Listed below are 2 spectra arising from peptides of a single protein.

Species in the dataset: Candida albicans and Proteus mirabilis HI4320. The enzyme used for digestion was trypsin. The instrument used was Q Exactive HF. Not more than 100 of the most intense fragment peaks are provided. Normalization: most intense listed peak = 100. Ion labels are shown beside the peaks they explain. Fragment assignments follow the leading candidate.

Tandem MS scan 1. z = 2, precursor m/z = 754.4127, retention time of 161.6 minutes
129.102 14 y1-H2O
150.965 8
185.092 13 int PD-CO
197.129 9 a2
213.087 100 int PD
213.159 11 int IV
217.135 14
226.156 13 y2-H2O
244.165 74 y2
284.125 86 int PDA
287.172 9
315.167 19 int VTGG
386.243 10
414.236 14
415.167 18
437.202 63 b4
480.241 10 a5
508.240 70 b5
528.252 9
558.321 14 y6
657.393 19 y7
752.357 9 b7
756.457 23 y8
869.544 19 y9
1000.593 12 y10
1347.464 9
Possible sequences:
1) (pyro)-QLPDAMIVVTGGVPK | 0.99

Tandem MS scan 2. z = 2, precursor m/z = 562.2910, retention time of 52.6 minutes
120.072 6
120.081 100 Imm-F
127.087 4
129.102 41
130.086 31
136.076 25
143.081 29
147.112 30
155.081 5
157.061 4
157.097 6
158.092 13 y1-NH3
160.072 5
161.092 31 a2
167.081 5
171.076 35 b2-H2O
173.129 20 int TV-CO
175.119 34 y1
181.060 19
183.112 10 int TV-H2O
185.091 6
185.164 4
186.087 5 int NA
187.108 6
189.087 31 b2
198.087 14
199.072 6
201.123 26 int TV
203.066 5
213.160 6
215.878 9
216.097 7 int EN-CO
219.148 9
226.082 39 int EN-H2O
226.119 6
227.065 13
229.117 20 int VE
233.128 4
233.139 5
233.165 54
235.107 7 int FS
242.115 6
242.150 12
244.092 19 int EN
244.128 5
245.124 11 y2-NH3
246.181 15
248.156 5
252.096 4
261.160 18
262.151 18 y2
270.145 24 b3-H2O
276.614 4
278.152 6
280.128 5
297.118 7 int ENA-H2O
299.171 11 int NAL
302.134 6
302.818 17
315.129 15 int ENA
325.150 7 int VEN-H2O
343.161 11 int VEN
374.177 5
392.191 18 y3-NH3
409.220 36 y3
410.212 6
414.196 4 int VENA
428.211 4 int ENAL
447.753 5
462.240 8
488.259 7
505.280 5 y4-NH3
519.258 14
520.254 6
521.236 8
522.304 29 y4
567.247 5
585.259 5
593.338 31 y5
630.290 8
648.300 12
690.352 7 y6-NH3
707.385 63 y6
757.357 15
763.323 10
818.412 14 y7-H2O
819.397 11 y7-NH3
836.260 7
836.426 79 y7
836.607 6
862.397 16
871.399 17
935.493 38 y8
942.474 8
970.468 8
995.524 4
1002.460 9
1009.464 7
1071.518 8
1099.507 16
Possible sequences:
1) STVENALFSR | 0.99
Probable co-eluting peptide: IFVDEGPSMK, charge 2, m/z 561.78; its peaks: y1 147.112, b2 261.160, y2 278.152, y4 462.240, y5 519.258, y6 648.300, y7 763.323, y8 862.397, y9 1009.464

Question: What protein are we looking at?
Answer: Exported protein (PMI2504, B4EWX2, Proteus mirabilis).

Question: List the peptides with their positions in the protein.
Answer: QLPDAMIVVTGGVPK (239-253), STVENALFSR (284-293).

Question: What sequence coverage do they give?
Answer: In residues: 25 of 379, or 7%.